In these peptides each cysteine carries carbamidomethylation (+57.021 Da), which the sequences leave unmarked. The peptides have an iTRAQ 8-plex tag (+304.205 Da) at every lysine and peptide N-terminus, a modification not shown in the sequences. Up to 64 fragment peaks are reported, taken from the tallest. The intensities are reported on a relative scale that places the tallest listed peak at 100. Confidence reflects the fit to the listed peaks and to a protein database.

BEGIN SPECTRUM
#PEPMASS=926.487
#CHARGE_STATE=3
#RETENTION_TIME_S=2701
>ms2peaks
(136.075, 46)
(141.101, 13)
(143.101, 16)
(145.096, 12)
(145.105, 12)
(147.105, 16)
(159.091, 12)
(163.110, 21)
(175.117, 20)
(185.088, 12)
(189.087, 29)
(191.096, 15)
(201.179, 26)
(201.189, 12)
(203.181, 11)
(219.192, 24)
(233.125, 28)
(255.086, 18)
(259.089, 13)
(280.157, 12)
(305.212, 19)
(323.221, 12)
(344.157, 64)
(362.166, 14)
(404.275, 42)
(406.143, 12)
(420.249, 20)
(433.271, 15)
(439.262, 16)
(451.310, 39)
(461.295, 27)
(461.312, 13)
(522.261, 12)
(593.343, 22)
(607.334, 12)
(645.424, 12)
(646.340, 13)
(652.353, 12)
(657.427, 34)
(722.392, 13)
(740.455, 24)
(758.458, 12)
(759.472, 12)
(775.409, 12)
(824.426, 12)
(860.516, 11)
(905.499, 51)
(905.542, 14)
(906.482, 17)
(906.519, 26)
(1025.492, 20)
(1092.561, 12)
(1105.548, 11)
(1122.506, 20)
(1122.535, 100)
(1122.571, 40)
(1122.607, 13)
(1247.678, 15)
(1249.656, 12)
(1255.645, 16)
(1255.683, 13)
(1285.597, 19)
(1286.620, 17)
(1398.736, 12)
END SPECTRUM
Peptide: VGPVTM(ox)PYTLLYPSSEEGLTFR (confidence 0.99)
PTMs: oxidation on M6
Calculated mass: 2776.4300 Da
Backbone bonds with an ion: 11 of 21
Species: Arachis hypogaea
Precursor neutral mass: 2776.439 Da
What each peak is: 136.075 -> imm. Y, 175.117 -> y1, 305.212 -> intact tag, 344.157 -> internal PYT-H2O, 362.166 -> internal PYT, 404.275 -> b1, 461.295 -> b2, 593.343 -> y5, 657.427 -> b4, 722.392 -> y6, 740.455 -> b5-H2O, 758.458 -> b5, 905.499 -> b6, 1025.492 -> y9, 1122.535 -> y10, 1285.597 -> y11

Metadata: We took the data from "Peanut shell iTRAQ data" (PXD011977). Sample organism: Arachis hypogaea. Experimental condition: run type: fraction series; material: shell; extract: high-pH reversed-phase peptide fraction; itraq channels: mixed treatment conditions. Proteins were subjected to digestion with trypsin. MS instrument: TripleTOF 5600.